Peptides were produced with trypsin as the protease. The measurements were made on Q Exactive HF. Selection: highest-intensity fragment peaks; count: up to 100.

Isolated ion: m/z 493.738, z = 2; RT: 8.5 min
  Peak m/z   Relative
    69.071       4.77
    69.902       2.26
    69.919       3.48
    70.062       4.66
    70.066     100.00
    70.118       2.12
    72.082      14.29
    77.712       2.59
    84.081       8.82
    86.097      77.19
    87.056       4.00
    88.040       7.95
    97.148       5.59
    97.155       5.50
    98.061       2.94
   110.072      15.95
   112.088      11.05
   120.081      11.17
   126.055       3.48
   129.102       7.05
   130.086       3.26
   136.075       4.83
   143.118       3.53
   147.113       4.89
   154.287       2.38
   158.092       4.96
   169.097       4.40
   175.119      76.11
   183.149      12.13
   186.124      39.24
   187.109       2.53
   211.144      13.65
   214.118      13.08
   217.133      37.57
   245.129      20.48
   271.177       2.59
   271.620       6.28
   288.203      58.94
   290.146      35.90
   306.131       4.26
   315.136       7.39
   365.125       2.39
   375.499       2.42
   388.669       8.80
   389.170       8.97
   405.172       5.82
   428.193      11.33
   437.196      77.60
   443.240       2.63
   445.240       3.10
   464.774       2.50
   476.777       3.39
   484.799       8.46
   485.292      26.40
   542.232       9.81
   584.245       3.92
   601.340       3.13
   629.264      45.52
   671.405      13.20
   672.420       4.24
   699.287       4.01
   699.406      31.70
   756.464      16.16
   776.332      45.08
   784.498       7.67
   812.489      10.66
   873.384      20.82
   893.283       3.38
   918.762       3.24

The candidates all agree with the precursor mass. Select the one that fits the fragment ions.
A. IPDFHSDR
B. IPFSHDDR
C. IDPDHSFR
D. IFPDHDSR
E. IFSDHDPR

Best fit: B
Matched b and y ions by option: 7 for A, 13 for B, 3 for C, 5 for D and 3 for E.

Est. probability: 99%
Fragment annotation:
- 70.066: imm. P
- 437.196: y7++
- 86.097: imm. L/I
- 175.119: y1+
- 629.264: y5+
- 776.332: y6+
- 217.133: int(PF-CO)
- 290.146: y2+
- 873.384: y7+
- 245.129: int(PF)
- 110.072: imm. H
- 211.144: b2+
- 183.149: a2+
- 428.193: y7-H2O++
- 120.081: imm. F
- 112.088: imm. R-NH3
- 542.232: y4+
- 388.669: y6++
- 88.040: imm. D
- 315.136: y5++
- 271.620: y4++
- 405.172: y3+
- 158.092: y1-NH3+
- 306.131: y5-H2O++
- 584.245: int(PFSHD)
- 445.240: b4+